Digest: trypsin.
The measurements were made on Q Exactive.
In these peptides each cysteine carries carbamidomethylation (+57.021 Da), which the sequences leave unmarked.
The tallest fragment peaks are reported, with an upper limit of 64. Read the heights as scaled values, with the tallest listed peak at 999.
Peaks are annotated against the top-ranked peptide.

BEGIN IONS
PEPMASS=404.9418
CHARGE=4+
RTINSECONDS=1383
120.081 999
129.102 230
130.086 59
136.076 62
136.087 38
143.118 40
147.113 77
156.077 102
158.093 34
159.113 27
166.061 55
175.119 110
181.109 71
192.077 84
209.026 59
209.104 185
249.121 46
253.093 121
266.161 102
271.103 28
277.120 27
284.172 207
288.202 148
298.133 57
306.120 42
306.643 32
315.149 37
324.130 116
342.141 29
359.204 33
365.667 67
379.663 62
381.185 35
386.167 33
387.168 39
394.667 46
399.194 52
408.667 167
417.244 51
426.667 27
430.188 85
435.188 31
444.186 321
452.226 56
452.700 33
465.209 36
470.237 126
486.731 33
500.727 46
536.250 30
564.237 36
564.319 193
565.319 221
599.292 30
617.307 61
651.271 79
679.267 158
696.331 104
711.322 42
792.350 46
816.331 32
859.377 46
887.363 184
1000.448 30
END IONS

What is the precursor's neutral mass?
By the relation M = (m/z − 1.00728) × 4, M is 1615.738 Da.

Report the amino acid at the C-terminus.
That is lysine (K).

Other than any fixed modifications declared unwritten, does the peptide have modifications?
No reportable modification.

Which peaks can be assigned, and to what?
147.113 (y1 +K), 284.172 (y2 +H), 399.194 (y3 +D), 470.237 (y4 +A), 617.307 (y5 +F), 209.104 (b2 +AH), 324.130 (b3 +D), 298.133 (b5^2 +DR), 379.663 (b6^2 +Y), 887.363 (b7 +E), 444.186 (b7^2), 1000.448 (b8 +I), 500.727 (b8^2), 129.102 (y1-H2O), 130.086 (y1-NH3), 266.161 (y2-H2O), 381.185 (y3-H2O), 452.226 (y4-H2O), 599.292 (y5-H2O), 306.120 (b3-H2O), 181.109 (a2), 253.093 (internal HD), 564.237 (internal DRYE), 120.081 (immonium F), 136.076 (immonium Y)

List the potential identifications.
AHDDRYEIFADHK
Posterior probability: 99%